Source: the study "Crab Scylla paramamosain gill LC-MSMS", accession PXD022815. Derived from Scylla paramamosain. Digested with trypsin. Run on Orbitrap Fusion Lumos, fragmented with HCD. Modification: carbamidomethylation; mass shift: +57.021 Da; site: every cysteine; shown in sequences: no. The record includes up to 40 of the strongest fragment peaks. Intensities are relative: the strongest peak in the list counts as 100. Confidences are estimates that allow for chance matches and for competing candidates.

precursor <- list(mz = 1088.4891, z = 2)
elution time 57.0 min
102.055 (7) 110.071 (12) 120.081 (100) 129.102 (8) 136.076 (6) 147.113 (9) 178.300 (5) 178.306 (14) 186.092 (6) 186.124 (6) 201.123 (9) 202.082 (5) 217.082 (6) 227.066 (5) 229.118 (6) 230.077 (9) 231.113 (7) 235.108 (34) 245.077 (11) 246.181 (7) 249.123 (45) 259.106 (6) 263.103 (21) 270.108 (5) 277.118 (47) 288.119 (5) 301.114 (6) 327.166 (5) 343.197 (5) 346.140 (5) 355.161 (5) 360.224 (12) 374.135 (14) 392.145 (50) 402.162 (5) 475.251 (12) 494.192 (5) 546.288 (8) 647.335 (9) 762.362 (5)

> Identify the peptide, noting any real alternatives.
FEDFEFDLGNSLDTADNVK (firm)

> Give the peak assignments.
y_1 at 147.113 | y_2 at 246.181 | y_3 at 360.224 | y_4 at 475.251 | y_5 at 546.288 | y_6 at 647.335 | y_7 at 762.362 | b_2 at 277.118 | b_3 at 392.145 | y_1-H2O at 129.102 | y_3-NH3 at 343.197 | b_2-H2O at 259.106 | b_3-H2O at 374.135 | a_2 at 249.123 | internal SL at 201.123 | internal NS at 202.082 | internal DT at 217.082 | internal ED-H2O at 227.066 | internal DL at 229.118 | internal DN at 230.077 | internal DF-CO at 235.108 | internal ED at 245.077 | internal DF at 263.103 | internal DTA-H2O at 270.108 | internal DTA at 288.119 | internal ADN at 301.114 | internal TADN at 402.162 | E immonium at 102.055 | F immonium at 120.081